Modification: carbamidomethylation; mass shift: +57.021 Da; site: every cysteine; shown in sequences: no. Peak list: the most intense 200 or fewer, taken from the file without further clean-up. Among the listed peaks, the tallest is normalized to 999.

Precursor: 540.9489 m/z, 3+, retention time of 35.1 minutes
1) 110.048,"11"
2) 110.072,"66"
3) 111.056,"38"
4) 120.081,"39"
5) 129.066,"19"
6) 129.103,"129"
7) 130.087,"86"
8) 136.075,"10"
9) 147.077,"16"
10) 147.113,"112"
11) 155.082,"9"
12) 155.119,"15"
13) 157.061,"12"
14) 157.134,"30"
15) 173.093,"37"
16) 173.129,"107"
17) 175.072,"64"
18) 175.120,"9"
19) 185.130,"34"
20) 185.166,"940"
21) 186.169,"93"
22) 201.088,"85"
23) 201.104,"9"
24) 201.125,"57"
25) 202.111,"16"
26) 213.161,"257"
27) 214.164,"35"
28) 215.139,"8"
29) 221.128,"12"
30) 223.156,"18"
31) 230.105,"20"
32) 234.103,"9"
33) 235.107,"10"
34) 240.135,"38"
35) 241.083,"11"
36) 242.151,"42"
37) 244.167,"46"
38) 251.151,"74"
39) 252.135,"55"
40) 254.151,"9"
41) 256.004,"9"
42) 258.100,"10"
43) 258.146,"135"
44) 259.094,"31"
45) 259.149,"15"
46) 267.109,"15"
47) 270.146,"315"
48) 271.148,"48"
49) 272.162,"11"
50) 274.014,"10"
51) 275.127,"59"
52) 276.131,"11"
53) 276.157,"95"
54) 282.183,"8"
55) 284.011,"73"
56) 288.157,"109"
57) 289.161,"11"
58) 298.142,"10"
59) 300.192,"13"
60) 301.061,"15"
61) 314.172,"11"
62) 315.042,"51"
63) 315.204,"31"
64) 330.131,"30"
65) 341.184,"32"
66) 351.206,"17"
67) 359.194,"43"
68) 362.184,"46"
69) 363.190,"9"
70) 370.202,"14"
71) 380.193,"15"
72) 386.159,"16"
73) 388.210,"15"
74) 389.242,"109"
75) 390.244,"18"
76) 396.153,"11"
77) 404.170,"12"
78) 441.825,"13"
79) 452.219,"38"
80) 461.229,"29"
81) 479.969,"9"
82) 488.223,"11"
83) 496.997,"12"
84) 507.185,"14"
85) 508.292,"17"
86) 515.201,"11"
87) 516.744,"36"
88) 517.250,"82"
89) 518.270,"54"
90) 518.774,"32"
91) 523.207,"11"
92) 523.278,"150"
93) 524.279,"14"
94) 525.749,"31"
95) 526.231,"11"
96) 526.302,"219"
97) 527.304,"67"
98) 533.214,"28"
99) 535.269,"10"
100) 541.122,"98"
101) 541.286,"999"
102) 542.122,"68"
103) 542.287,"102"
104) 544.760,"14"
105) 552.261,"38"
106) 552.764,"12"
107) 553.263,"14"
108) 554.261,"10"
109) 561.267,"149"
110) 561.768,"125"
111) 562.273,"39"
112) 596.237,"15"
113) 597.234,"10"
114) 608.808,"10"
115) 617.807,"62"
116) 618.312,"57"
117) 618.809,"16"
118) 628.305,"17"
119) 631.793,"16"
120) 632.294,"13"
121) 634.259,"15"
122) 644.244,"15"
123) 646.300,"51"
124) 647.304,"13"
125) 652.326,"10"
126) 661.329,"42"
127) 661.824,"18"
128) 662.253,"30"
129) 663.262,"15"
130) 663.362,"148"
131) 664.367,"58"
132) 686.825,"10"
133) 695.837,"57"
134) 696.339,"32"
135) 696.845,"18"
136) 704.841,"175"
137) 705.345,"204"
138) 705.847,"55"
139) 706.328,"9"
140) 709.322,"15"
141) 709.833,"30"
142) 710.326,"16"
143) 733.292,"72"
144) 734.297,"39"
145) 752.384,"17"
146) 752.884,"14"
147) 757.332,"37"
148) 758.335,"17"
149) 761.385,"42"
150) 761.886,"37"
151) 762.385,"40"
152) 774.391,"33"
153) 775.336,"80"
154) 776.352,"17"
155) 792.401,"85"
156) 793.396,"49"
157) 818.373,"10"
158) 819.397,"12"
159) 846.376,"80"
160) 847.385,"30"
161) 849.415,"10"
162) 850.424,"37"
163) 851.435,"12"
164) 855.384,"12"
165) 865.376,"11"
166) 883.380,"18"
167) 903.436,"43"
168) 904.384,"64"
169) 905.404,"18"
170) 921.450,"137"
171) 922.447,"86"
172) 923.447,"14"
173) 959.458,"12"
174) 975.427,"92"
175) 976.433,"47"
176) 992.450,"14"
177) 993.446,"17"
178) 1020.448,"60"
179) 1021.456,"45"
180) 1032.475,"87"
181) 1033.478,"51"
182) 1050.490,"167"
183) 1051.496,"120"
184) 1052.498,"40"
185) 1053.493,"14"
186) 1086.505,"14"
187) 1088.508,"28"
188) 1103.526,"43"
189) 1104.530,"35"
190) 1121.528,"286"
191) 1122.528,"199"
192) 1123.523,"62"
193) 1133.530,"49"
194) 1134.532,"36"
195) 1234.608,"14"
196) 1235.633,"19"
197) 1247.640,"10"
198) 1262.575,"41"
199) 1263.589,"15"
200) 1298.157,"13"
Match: VLSSIAEEEHHLEK, 99%
Mods: none | Elemental formula: C70H113N19O25 | Mass error: +5.8 ppm | Source protein: Synaptotagmin-16 (SYT16, Q17RD7) | Protein positions: 136-149
Annotated peaks:
m/z 110.072: immonium H
m/z 129.103: y1-H2O
m/z 130.087: y1-NH3
m/z 147.077: SS-CO internal
m/z 147.113: y1
m/z 157.061: SS-H2O internal
m/z 157.134: IA-CO internal
m/z 173.093: AE-CO internal
m/z 173.129: LS-CO internal
m/z 175.072: SS internal
m/z 185.130: IA internal
m/z 185.166: a2
m/z 186.169: a2 isotope
m/z 201.088: AE internal
m/z 201.125: LS internal
m/z 213.161: b2
m/z 214.164: b2 isotope
m/z 223.156: HL-CO internal
m/z 241.083: EE-H2O internal
m/z 251.151: HL internal
m/z 254.151: SIA-H2O internal
m/z 258.146: y2-H2O
m/z 259.094: EE internal
m/z 259.149: y2-H2O isotope
m/z 267.109: EH internal
m/z 270.146: LSS-H2O internal
m/z 271.148: LSS-H2O internal isotope
m/z 272.162: SIA internal
m/z 275.127: HH internal
m/z 276.131: HH internal isotope
m/z 276.157: y2
m/z 282.183: b3-H2O
m/z 288.157: LSS internal
m/z 289.161: LSS internal isotope
m/z 300.192: b3
m/z 314.172: IAE internal
m/z 330.131: AEE internal
m/z 359.194: SSIA internal
m/z 362.184: HLE-H2O internal
m/z 363.190: HLE-H2O internal isotope
m/z 380.193: HLE internal
m/z 386.159: EHH-H2O internal
m/z 388.210: HHL internal
m/z 389.242: y3
m/z 390.244: y3 isotope
m/z 396.153: EEH internal
m/z 404.170: EHH internal
m/z 452.219: y7-H2O^2+
m/z 461.229: y7^2+
m/z 508.292: y4-H2O
m/z 516.744: y8-H2O^2+
m/z 525.749: y8^2+
m/z 526.302: y4
m/z 527.304: y4 isotope
m/z 533.214: EEHH internal
m/z 535.269: precursor-NH3^3+
m/z 552.261: y9-H2O^2+
m/z 552.764: y9-H2O^2+ isotope
m/z 553.263: y9-H2O^2+ 2nd isotope
m/z 561.267: y9^2+
m/z 561.768: y9^2+ isotope
m/z 562.273: y9^2+ 2nd isotope
m/z 608.808: y10-H2O^2+
m/z 617.807: y10^2+
m/z 618.312: y10^2+ isotope
m/z 618.809: y10^2+ 2nd isotope
m/z 652.326: y11-H2O^2+
m/z 661.329: y11^2+
m/z 663.362: y5
m/z 664.367: y5 isotope
m/z 695.837: y12-H2O^2+
m/z 696.339: y12-H2O^2+ isotope
m/z 696.845: y12-H2O^2+ 2nd isotope
m/z 704.841: y12^2+
m/z 705.345: y12^2+ isotope
m/z 705.847: y12^2+ 2nd isotope
m/z 752.384: y13-H2O^2+
m/z 752.884: y13-H2O^2+ isotope
m/z 761.385: y13^2+
m/z 761.886: y13^2+ isotope
m/z 762.385: y13^2+ 2nd isotope
m/z 774.391: y6-H2O
m/z 792.401: y6
m/z 903.436: y7-H2O
m/z 921.450: y7
m/z 922.447: y7 isotope
m/z 923.447: y7 2nd isotope
m/z 1032.475: y8-H2O
m/z 1033.478: y8-H2O isotope
m/z 1050.490: y8
m/z 1051.496: y8 isotope
m/z 1052.498: y8 2nd isotope
m/z 1053.493: y8 3rd isotope
m/z 1103.526: y9-H2O
m/z 1104.530: y9-H2O isotope
m/z 1121.528: y9
m/z 1122.528: y9 isotope
m/z 1123.523: y9 2nd isotope
m/z 1234.608: y10

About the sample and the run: Organism(s): Homo sapiens. Peptides were fragmented with HCD.